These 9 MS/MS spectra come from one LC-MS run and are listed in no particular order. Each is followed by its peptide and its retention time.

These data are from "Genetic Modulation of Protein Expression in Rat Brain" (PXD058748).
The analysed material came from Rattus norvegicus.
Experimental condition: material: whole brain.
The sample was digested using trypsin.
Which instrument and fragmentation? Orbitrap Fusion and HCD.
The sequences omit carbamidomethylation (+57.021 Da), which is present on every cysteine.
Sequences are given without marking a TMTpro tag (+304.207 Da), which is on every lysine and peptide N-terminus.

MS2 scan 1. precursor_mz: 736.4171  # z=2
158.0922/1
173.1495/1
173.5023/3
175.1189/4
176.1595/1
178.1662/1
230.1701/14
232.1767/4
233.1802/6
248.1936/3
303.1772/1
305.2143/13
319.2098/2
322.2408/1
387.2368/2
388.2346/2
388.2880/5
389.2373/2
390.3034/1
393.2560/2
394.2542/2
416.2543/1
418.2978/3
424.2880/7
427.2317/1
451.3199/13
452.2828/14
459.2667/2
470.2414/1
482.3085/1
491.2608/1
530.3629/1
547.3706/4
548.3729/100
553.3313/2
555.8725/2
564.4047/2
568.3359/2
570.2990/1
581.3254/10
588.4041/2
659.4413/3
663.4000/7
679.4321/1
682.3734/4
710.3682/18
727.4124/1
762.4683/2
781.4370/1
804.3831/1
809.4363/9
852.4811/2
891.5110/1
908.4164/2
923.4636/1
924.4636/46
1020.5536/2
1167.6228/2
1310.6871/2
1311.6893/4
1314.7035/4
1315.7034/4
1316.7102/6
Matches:
#1 FEEVDPK	99%
Fragment assignments:
mz,ion
305.2143,cleaved tag
424.2880,a1
451.3199,y1
452.2828,b1
530.3629,y2-H2O
548.3729,y2
553.3313,a2
581.3254,b2
663.4000,y3
682.3734,a3
710.3682,b3
727.4124,parent-H2O++
762.4683,y4
781.4370,a4
809.4363,b4
891.5110,y5
924.4636,b5
1020.5536,y6
Elution time: 42.8 minutes

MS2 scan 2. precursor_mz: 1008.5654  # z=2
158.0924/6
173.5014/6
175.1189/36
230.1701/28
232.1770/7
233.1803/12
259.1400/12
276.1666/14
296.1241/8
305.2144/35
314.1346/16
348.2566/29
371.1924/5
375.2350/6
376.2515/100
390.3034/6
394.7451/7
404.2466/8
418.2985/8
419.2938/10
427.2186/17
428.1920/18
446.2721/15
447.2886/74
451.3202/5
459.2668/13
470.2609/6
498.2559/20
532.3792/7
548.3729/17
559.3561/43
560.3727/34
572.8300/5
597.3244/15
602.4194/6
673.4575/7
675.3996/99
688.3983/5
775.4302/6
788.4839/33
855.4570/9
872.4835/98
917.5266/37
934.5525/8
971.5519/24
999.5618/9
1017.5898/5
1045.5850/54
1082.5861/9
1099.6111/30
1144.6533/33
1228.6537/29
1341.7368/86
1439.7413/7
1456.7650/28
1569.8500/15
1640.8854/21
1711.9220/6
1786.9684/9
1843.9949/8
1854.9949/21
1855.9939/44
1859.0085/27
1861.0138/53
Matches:
#1 AALDLEQVPSELAVTR	99%
Fragment assignments:
mz,ion
158.0924,y1-NH3
175.1189,y1
259.1400,y2-NH3
276.1666,y2
296.1241,internal PSE-H2O
305.2144,cleaved tag
314.1346,internal PSE
348.2566,a1
371.1924,internal LEQ
375.2350,y3
376.2515,b1
419.2938,a2
427.2186,internal PSEL
446.2721,y4
447.2886,b2
470.2609,internal LEQV
498.2559,internal PSELA
532.3792,a3
559.3561,y5
560.3727,b3
597.3244,internal PSELAV
675.3996,b4
688.3983,y6
775.4302,y7
788.4839,b5
855.4570,y8-NH3
872.4835,y8
917.5266,b6
971.5519,y9
999.5618,parent-H2O++
1017.5898,a7
1045.5850,b7
1082.5861,y10-NH3
1099.6111,y10
1144.6533,b8
1228.6537,y11
1341.7368,y12
1456.7650,y13
1569.8500,y14
1640.8854,y15
Elution time: 83.1 minutes

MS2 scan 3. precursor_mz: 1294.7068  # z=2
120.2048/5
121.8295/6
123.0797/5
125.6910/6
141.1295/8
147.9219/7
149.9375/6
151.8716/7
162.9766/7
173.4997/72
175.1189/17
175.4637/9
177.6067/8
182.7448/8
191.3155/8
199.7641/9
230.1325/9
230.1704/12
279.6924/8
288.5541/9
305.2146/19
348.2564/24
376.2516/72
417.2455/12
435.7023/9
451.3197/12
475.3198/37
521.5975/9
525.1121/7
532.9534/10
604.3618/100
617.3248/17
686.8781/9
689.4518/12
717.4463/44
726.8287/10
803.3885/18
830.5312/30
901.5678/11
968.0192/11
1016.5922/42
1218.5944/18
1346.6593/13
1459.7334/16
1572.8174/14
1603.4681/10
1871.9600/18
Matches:
#1 AVEILADIIQNSTLGEAEIER	99%
Fragment assignments:
mz,ion
175.1189,y1
305.2146,cleaved tag
348.2564,a1
376.2516,b1
417.2455,y3
475.3198,b2
604.3618,b3
617.3248,y5
689.4518,a4
717.4463,b4
803.3885,y7
830.5312,b5
901.5678,b6
1016.5922,b7
1218.5944,y11
1346.6593,y12
1459.7334,y13
1572.8174,y14
1871.9600,y17
Elution time: 103.2 minutes

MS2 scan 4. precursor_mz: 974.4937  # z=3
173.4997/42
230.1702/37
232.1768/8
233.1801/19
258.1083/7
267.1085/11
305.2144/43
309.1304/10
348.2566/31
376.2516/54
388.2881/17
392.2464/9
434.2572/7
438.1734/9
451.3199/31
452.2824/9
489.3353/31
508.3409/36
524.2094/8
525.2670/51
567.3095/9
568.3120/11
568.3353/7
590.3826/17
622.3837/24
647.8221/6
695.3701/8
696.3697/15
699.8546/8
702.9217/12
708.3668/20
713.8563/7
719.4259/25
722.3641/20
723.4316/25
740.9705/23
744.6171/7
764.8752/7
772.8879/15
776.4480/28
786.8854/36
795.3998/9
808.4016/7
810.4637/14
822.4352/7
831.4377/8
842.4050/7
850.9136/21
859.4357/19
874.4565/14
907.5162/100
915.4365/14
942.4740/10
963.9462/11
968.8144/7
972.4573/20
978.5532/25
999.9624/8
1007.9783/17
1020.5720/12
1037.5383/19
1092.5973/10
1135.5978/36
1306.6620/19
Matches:
#1 ALTEGMLDGNHEQENAPSTNGK	99%
Fragment assignments:
mz,ion
258.1083,internal EQ
267.1085,internal HE
305.2144,cleaved tag
309.1304,internal GNH
348.2566,a1
376.2516,b1
438.1734,internal GNHE
451.3199,y1
489.3353,b2
508.3409,y2
524.2094,internal HEQE
590.3826,b3
622.3837,y3
713.8563,b11-NH3++
719.4259,b4
722.3641,b11++
723.4316,y4
776.4480,b5
786.8854,b12++
808.4016,y12++
810.4637,y5
842.4050,b13-NH3++
850.9136,b13++
907.5162,y6
915.4365,b14++
963.9462,b15-NH3++
968.8144,parent-NH3+++
972.4573,b15++
978.5532,y7
1007.9783,b16++
1020.5720,b7
1092.5973,y8
1135.5978,b8
1306.6620,b10
Elution time: 42.9 minutes

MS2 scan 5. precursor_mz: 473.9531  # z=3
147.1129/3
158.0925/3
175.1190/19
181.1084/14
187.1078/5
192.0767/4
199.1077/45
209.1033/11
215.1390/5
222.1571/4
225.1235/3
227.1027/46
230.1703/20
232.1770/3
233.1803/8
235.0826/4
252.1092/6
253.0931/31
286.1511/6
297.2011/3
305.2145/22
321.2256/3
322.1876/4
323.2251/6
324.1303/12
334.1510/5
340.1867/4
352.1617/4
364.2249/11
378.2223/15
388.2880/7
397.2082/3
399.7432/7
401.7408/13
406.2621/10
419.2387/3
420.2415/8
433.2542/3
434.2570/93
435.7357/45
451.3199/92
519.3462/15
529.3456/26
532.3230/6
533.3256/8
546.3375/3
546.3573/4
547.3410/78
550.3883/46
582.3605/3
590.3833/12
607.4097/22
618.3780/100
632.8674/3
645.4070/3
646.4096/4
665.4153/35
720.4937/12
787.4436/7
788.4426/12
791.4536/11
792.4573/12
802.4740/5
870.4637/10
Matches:
#1 EIAHDVK	99%
Fragment assignments:
mz,ion
181.1084,internal AH-CO
209.1033,internal AH
253.0931,internal HD
305.2145,cleaved tag
322.1876,internal IAH
324.1303,internal AHD
352.1617,internal HDV
378.2223,b4++
401.7408,y4++
406.2621,a1
434.2570,b1
435.7357,b5++
451.3199,y1
519.3462,a2
547.3410,b2
550.3883,y2
590.3833,a3
618.3780,b3
665.4153,y3
802.4740,y4
870.4637,b5
Elution time: 21.8 minutes

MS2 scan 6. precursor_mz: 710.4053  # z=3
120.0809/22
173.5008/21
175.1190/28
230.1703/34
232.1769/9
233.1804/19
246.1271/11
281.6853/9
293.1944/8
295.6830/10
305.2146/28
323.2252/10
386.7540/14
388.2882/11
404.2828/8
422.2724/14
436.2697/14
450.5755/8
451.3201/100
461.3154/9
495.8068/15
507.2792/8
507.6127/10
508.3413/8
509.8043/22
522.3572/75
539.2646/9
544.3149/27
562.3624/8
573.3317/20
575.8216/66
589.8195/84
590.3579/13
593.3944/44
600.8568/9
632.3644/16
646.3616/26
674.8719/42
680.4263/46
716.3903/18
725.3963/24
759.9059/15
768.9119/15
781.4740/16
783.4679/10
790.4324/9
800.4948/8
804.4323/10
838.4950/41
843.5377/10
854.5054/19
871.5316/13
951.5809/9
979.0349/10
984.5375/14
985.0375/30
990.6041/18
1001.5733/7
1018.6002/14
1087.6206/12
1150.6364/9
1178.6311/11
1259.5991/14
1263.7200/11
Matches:
#1 REPLAFCLGTSAAK	99%
Fragment assignments:
mz,ion
120.0809,Imm-F
295.6830,b2++
305.2146,cleaved tag
436.2697,b5++
451.3201,y1
461.3154,b1
509.8043,b6++
522.3572,y2
562.3624,a2
573.3317,b2-NH3
589.8195,b7++
590.3579,b2
593.3944,y3
646.3616,b8++
674.8719,b9++
680.4263,y4
716.3903,b10-H2O++
725.3963,b10++
759.9059,b11-H2O++
768.9119,b11++
781.4740,y5
783.4679,b4-NH3
800.4948,b4
804.4323,b12++
838.4950,y6
843.5377,a5
854.5054,b5-NH3
871.5316,b5
951.5809,y7
990.6041,a6
1001.5733,b6-NH3
1018.6002,b6
1150.6364,a7
1178.6311,b7
Elution time: 57.4 minutes

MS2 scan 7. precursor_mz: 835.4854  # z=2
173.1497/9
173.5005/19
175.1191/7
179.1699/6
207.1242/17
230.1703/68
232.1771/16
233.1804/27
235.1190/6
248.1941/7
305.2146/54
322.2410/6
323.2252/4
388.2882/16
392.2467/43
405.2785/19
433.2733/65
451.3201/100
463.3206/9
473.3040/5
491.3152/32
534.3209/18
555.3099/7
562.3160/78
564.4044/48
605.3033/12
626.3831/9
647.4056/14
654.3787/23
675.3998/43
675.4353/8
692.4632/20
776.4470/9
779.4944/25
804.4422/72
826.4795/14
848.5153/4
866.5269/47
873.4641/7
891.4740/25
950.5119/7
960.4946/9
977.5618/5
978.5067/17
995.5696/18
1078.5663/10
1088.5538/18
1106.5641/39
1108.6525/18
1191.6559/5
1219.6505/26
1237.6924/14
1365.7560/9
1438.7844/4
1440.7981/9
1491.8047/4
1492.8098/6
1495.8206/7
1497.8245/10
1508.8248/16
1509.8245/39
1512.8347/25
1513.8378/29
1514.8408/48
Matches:
#1 QELESSQLK	99%
Fragment assignments:
mz,ion
305.2146,cleaved tag
405.2785,a1
433.2733,b1
451.3201,y1
534.3209,a2
562.3160,b2
564.4044,y2
647.4056,a3
675.3998,b3
675.4353,y3-NH3
692.4632,y3
776.4470,a4
779.4944,y4
804.4422,b4
826.4795,parent-H2O++
848.5153,y5-H2O
866.5269,y5
873.4641,b5-H2O
891.4740,b5
950.5119,a6
960.4946,b6-H2O
977.5618,y6-H2O
978.5067,b6
995.5696,y6
1078.5663,a7
1088.5538,b7-H2O
1106.5641,b7
1108.6525,y7
1191.6559,a8
1219.6505,b8
1237.6924,y8
Elution time: 33.8 minutes

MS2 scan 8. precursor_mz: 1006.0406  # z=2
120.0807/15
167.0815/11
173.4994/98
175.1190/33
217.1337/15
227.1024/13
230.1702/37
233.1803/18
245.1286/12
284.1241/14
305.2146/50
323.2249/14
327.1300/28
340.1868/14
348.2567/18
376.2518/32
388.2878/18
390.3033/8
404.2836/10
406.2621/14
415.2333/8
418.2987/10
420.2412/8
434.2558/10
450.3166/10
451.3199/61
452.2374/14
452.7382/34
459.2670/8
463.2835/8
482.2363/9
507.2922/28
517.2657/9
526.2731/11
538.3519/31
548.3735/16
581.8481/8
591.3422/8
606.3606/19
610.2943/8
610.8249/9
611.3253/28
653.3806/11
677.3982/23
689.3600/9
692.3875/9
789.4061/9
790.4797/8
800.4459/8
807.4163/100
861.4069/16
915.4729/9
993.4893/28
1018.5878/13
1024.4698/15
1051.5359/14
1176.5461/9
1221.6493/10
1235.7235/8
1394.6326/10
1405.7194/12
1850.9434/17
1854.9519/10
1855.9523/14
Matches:
#1 AMVALIDVFHQYSGR	99%
Fragment assignments:
mz,ion
120.0807,Imm-F
175.1190,y1
305.2146,cleaved tag
348.2567,a1
376.2518,b1
482.2363,y4
507.2922,b2
606.3606,b3
610.2943,y5
677.3982,b4
692.3875,b10-H2O++
790.4797,b5
993.4893,y8
1018.5878,b7
1405.7194,y12
Elution time: 95.8 minutes

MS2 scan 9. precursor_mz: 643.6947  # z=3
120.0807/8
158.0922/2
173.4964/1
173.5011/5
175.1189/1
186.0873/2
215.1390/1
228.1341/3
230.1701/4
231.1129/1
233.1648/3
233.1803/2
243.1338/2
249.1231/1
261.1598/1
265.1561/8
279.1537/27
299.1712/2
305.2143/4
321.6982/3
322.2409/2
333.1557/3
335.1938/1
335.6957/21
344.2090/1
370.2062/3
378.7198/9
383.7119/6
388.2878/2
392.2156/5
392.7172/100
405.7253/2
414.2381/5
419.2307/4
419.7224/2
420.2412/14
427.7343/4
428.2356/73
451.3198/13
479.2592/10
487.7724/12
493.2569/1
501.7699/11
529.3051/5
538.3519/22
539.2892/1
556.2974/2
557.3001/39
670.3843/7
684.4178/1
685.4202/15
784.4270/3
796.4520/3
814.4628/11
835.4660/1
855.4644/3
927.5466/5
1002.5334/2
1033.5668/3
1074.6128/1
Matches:
#1 DHLNAFLEFSK	99%
Fragment assignments:
mz,ion
120.0807,Imm-F
158.0922,internal NA-CO
186.0873,internal NA
215.1390,internal LE-CO
228.1341,internal LN
233.1648,internal FL-CO
243.1338,internal LE
261.1598,internal FL
279.1537,b2++
299.1712,internal LNA
305.2143,cleaved tag
333.1557,internal NAF
335.6957,b3++
383.7119,b4-H2O++
392.7172,b4++
419.2307,b5-H2O++
419.7224,b5-NH3++
420.2412,b1
428.2356,b5++
451.3198,y1
493.2569,b6-NH3++
501.7699,b6++
529.3051,a2
538.3519,y2
539.2892,b2-H2O
557.3001,b2
670.3843,b3
685.4202,y3
784.4270,b4
796.4520,y4-H2O
814.4628,y4
855.4644,b5
927.5466,y5
1002.5334,b6
1074.6128,y6
Elution time: 72.5 minutes